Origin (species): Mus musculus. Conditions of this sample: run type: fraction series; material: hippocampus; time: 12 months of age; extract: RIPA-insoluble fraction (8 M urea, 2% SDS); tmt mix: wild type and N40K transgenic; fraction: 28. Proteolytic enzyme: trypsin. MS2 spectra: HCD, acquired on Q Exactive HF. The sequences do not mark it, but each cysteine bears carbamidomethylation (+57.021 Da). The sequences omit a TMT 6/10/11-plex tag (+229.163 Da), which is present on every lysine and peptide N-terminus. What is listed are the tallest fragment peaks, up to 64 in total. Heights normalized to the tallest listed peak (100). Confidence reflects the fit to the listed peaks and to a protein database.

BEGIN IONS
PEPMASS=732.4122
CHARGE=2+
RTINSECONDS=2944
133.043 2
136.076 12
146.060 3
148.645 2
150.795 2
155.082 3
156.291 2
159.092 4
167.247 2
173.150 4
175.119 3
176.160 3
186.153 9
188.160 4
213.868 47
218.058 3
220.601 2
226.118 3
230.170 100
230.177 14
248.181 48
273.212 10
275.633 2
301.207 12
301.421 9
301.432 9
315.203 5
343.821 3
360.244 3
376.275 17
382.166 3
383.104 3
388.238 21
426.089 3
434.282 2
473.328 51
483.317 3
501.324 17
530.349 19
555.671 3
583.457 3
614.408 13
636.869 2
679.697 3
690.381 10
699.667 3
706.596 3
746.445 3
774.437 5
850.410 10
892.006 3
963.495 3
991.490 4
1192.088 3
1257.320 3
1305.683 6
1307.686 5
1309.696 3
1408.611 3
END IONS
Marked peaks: 133.043 immonium C(cam), 230.170 cleaved tag, 273.212 a1, 301.207 b1, 360.244 a2, 376.275 y1, 388.238 b2, 473.328 y2, 483.317 b3-H2O, 501.324 b3, 530.349 y3, 614.408 b4, 690.381 y4, 746.445 a5, 774.437 b5, 850.410 y5, 963.495 y6, 991.490 b7
Best hit: ASLLCCGPK
Posterior probability: 99%
Not ruled out: none
Formula: C57[13C]8H112N14[15N]2O17S2
Calculated monoisotopic mass: 1462.8042 Da
Mass error: +3.9 ppm
Cleavages seen: 8 of 8
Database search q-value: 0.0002
Precursor neutral mass: 1462.810 Da